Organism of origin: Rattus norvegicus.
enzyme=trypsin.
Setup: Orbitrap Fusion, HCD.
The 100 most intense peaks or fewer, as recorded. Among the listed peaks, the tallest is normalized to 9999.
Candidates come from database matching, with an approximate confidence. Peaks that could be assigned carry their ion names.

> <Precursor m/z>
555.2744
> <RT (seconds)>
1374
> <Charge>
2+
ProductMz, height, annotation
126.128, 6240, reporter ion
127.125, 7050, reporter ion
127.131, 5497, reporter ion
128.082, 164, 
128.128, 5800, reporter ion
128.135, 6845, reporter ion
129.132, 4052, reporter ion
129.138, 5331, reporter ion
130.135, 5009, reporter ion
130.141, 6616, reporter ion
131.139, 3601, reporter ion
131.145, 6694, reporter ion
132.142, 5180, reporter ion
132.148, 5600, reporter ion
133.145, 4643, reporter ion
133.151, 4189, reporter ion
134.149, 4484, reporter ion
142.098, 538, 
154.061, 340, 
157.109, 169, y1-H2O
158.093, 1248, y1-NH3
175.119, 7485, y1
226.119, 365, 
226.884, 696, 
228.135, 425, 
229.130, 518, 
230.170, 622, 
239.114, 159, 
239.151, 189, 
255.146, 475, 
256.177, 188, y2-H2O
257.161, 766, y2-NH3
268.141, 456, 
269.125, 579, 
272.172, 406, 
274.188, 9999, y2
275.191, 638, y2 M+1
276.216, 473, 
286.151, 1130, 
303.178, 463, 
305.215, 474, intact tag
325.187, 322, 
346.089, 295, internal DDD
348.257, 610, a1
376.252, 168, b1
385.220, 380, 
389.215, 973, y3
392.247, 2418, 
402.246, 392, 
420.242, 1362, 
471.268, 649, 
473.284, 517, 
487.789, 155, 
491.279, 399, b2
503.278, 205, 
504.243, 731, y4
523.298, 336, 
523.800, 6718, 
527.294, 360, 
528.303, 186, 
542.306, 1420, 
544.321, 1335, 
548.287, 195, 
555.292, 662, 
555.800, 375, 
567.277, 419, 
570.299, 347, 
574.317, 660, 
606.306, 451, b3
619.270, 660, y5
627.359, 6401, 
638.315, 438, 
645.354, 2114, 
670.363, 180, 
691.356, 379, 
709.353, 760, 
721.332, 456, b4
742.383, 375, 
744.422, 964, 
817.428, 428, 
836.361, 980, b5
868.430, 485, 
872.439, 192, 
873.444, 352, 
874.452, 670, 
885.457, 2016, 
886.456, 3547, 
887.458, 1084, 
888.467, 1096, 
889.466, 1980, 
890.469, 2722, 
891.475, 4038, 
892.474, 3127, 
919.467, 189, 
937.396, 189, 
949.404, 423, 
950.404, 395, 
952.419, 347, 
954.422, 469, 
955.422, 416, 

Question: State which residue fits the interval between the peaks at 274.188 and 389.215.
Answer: The observed gap, 115.027, agrees with the residue mass of aspartate (D), 115.027.

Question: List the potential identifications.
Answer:
#1 (tmtpro)-ADDDDVR: secure, 98%

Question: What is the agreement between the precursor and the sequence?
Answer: m/z calculated: 555.2733. Resulting error: +1.9 ppm.

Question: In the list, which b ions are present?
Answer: b1, b2, b3, b4 and b5.